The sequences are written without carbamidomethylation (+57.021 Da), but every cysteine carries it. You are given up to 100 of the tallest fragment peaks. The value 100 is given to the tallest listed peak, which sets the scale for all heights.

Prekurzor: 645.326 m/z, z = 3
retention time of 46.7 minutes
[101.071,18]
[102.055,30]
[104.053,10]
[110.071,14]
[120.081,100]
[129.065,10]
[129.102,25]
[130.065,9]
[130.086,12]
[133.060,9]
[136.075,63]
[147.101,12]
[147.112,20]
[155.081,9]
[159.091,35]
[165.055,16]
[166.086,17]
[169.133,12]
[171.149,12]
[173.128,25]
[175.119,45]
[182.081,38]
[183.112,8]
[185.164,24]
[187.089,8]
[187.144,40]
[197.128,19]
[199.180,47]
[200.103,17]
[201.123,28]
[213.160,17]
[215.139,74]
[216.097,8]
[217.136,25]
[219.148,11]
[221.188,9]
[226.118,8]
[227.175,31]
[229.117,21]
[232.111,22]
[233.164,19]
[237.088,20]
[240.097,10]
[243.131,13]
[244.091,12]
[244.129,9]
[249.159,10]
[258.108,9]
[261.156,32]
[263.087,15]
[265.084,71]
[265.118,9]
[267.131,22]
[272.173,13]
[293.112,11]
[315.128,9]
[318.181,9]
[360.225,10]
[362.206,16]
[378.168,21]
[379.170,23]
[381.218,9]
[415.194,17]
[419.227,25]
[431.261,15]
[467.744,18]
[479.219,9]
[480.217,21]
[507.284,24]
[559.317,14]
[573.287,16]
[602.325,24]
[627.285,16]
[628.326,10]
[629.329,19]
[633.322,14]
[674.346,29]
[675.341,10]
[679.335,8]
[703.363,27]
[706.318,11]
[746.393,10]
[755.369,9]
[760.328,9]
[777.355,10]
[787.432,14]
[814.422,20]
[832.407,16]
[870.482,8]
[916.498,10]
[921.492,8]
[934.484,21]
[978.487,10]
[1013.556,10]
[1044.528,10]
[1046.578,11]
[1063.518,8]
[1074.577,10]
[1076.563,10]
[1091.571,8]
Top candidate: VTNYNNALEQLDQAVNK
Conf.: 0.99
Not ruled out: n/a
Elemental formula: C82H132N24O30 | Cleavages seen: 11 of 16
Interpreted peaks: 101.071 = imm(Q); 102.055 = imm(E); 129.102 = y1-H2O; 130.086 = y1-NH3; 136.075 = imm(Y); 147.112 = y1; 173.128 = a2; 183.112 = b2-H2O; 201.123 = b2; 244.129 = y2-NH3; 261.156 = y2; 360.225 = y3; 431.261 = y4; 559.317 = y5; 674.346 = y6; 706.318 = b6; 760.328 = b7-NH3; 777.355 = b7; 787.432 = y7; 1044.528 = y9

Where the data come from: Taxon: Arabidopsis thaliana. The sample: material: anthers; time: flower stage 12-15; genotype: wild type; extract: anti-FLAG immunoprecipitation. The sample was digested using trypsin. The spectra come from LTQ, and fragmentation was by HCD.